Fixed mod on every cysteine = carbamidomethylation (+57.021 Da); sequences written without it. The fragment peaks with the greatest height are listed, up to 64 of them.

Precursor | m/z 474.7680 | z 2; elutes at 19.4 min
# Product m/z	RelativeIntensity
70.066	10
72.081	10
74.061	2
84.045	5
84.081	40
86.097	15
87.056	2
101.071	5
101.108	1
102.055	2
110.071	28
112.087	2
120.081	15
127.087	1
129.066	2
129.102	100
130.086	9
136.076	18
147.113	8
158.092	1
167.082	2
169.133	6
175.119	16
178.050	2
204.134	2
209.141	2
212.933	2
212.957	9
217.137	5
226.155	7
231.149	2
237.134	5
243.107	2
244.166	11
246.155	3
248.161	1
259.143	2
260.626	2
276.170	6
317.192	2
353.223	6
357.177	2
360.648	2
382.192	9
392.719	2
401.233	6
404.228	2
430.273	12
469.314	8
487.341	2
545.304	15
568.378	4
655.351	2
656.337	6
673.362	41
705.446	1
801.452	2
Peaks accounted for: 175.119 = y1 | 246.155 = y2 | 317.192 = y3 | 430.273 = y4 | 545.304 = y5 | 673.362 = y6 | 801.452 = y7 | 401.233 = y7++ | 276.170 = b2 | 404.228 = b3 | 158.092 = y1-NH3 | 655.351 = y6-H2O | 656.337 = y6-NH3 | 392.719 = y7-NH3++ | 259.143 = b2-NH3 | 357.177 = internal QDI | 84.045 = imm(Q-NH3) | 84.081 = imm(K-NH3) | 86.097 = imm(L/I) | 101.071 = imm(Q) | 101.108 = imm(K) | 112.087 = imm(R-NH3) | 120.081 = imm(F)
Candidate peptides:
1. FKQDIAAR | 99%
Modifications: none
Chemical formula: C42H69N13O12
Monoisotopic mass: 947.5189 Da
Error: +2.7 ppm
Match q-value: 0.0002
Protein match: Sialate O-acetylesterase domain-containing protein (DPMN_009845, A0A9D4N0D6)
Species: Dreissena polymorpha

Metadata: Source organism: Dreissena polymorpha. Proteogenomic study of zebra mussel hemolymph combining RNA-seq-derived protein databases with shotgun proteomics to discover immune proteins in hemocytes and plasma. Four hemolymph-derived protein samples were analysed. Proteolysis was carried out with trypsin. Spectra were acquired on Q Exactive.